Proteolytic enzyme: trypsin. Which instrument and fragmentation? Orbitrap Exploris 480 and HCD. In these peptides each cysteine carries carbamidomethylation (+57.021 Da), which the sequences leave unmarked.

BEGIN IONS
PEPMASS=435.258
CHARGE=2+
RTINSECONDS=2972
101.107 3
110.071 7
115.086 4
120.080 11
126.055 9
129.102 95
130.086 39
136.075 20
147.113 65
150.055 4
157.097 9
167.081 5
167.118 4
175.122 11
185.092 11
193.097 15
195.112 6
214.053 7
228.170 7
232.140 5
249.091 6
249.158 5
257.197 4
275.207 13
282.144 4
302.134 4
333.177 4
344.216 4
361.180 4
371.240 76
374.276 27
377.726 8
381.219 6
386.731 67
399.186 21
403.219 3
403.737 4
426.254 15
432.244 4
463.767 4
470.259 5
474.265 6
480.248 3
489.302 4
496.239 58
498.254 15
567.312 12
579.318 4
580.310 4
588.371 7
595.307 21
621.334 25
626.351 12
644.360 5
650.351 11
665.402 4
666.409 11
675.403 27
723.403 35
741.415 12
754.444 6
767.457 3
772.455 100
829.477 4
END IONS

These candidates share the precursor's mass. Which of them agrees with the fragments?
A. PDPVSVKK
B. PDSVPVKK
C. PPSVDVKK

Choice C, PPSVDVKK. Matches (b and y ions) = 8 for A, 9 for B and 13 for C.

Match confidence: 0.99
Fragment assignments: 147.11 = y1 | 275.21 = y2 | 374.28 = y3 | 489.30 = y4 | 588.37 = y5 | 675.40 = y6 | 772.46 = y7 | 386.73 = y7++ | 195.11 = b2 | 282.14 = b3 | 496.24 = b5 | 595.31 = b6 | 723.40 = b7 | 129.10 = y1-H2O | 130.09 = y1-NH3 | 257.20 = y2-H2O | 754.44 = y7-H2O | 377.73 = y7-H2O++ | 167.12 = a2 | 567.31 = a6 | 426.25 = precursor-H2O++ | 157.10 = int(PS-CO) | 167.08 = int(PS-H2O) | 185.09 = int(PS) | 228.17 = int(VK) | 302.13 = int(SVD) | 399.19 = int(PSVD) | 498.25 = int(PSVDV) | 626.35 = int(PSVDVK) | 101.11 = imm(K)